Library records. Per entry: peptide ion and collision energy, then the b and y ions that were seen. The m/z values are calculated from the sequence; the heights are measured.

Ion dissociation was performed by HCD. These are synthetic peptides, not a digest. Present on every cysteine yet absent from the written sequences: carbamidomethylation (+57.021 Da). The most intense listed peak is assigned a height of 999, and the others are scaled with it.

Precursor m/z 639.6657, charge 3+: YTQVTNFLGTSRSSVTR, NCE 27
• (713.376, 999) (y(13) 2+)
• (826.939, 789) (y(15) 2+)
• (762.910, 759) (y(14) 2+)
• (854.404, 220) (b(7))
• (662.852, 190) (y(12) 2+)
• (877.463, 170) (y(16) 2+)
• (1024.510, 150) (b(9))
• (265.118, 140) (b(2))
• (475.754, 130) (y(9) 2+)
• (1125.557, 130) (b(10))
• (605.831, 110) (y(11) 2+)
• (393.177, 90) (b(3))
• (532.296, 80) (y(10) 2+)
• (492.245, 50) (b(4))
• (967.488, 50) (b(8))
• (175.119, 40) (y(1))
• (821.415, 30) (b(15) 2+)

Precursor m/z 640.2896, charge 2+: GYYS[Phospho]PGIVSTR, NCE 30
• (729.425, 999) (y(7))
• (462.267, 500) (y(4))
• (632.373, 330) (y(6))
• (363.199, 320) (y(3))
• (221.092, 250) (b(2))
• (896.424, 150) (y(8))
• (175.119, 110) (y(1))
• (365.216, 110) (y(7) 2+)
• (575.351, 110) (y(5))
• (276.167, 50) (y(2))
• (384.155, 50) (b(3))
• (530.247, 40) (y(9) 2+)
• (1059.487, 30) (y(9))

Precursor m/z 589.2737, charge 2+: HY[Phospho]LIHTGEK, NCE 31
• (516.221, 999) (b(8) 2+)
• (1040.481, 759) (y(8))
• (381.096, 719) (b(2))
• (434.225, 699) (y(4))
• (571.283, 629) (y(5))
• (607.264, 589) (b(4))
• (797.452, 509) (y(7))
• (333.177, 440) (y(3))
• (744.323, 410) (b(5))
• (494.180, 320) (b(3))
• (147.113, 240) (y(1))
• (451.700, 240) (b(7) 2+)
• (372.665, 190) (b(5) 2+)
• (684.367, 190) (y(6))
• (1031.435, 160) (b(8))
• (520.744, 150) (y(8) 2+)
• (423.189, 140) (b(6) 2+)
• (276.155, 110) (y(2))
• (845.371, 110) (b(6))
• (902.392, 70) (b(7))

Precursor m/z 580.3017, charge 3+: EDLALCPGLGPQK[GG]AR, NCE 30
• (519.296, 999) (y(9) 2+)
• (770.427, 529) (y(6))
• (599.311, 470) (y(10) 2+)
• (1037.585, 430) (y(9))
• (713.405, 260) (y(5))
• (245.077, 220) (b(2))
• (357.206, 130) (y(5) 2+)
• (385.717, 130) (y(6) 2+)
• (358.161, 120) (b(3))
• (429.198, 80) (b(4))
• (883.511, 80) (y(7))
• (940.532, 80) (y(8))
• (488.294, 70) (y(3))
• (175.119, 50) (y(1))
• (246.156, 50) (y(2))
• (470.770, 50) (y(8) 2+)
• (542.282, 50) (b(5))
• (616.353, 50) (y(4))
• (655.854, 40) (y(11) 2+)
• (442.259, 30) (y(7) 2+)
• (691.372, 30) (y(12) 2+)
• (702.313, 30) (b(6))
• (747.914, 20) (y(13) 2+)
• (856.387, 20) (b(8))
• (1197.616, 20) (y(10))

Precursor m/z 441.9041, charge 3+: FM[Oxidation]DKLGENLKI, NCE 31
• (260.197, 999) (y(2))
• (673.388, 749) (y(6))
• (132.102, 729) (y(1))
• (786.472, 450) (y(7))
• (588.818, 420) (y(10) 2+)
• (295.111, 270) (b(2))
• (515.301, 260) (y(9) 2+)
• (951.424, 220) (b(8))
• (410.138, 180) (b(3))
• (487.324, 180) (y(4))
• (837.381, 160) (b(7))
• (538.233, 150) (b(4))
• (373.281, 140) (y(3))
• (616.366, 90) (y(5))
• (457.787, 80) (y(8) 2+)
• (651.317, 80) (b(5))
• (354.673, 70) (b(6) 2+)
• (914.567, 70) (y(8))
• (1064.508, 70) (b(9))
• (419.194, 60) (b(7) 2+)
• (708.339, 50) (b(6))